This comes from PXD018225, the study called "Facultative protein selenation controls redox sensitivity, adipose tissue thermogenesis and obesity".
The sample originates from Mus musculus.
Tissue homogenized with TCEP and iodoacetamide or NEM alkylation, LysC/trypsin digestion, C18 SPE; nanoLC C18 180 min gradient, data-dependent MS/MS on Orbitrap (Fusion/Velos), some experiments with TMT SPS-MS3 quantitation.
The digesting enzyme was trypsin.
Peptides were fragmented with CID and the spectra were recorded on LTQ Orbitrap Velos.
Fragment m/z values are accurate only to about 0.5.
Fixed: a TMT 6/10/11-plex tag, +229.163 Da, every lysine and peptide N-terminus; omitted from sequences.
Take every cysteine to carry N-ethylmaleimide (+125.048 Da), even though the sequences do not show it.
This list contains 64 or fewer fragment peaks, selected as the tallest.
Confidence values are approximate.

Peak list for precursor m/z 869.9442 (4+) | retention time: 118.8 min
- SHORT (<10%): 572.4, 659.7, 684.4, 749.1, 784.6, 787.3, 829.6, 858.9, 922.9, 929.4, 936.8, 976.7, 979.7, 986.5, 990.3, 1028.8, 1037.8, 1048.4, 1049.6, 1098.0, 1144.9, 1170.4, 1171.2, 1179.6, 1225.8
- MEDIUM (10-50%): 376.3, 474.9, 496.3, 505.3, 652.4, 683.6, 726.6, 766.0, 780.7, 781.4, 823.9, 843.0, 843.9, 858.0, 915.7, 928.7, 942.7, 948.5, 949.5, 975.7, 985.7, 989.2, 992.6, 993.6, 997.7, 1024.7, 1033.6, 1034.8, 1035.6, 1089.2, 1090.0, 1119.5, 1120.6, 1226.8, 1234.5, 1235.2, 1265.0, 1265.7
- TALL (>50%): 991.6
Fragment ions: 376.3 = y1 +K, 505.3 = y2 +E, 652.4 = y3 +F, 991.6 = y6 +PEL, 496.3 = y6++, 1119.5 = y7 +Q, 1144.9 = y17++, 1265.0 = y20++ +PSG, 948.5 = b7, 1033.6 = b18++, 1098.0 = b19++ +E, 1179.6 = b20++ +Y, 784.6 = b14-H2O++, 858.0 = b15-H2O++, 989.2 = b17-H2O++, 1024.7 = b18-H2O++, 1089.2 = b19-H2O++, 992.6 = y6 13C, 1120.6 = y7 13C
Best hit: VSVM(ox)ANTPSGPVEAFDFAEYQPELFEK 90%
Modified residues: oxidation on M4
Elemental formula: C153[13C]8H240N32[15N]2O49S
Backbone bonds with an ion: 9 of 26
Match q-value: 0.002
Protein: Collagen alpha-3(VI) chain (Col6a3, E9PWQ3)
Location: 1884-1910
Organism: Mus musculus
Measured neutral mass: 3475.748 Da
Order not shown by the fragments: V1-T7, P8-G10, P11-A18, P22-L24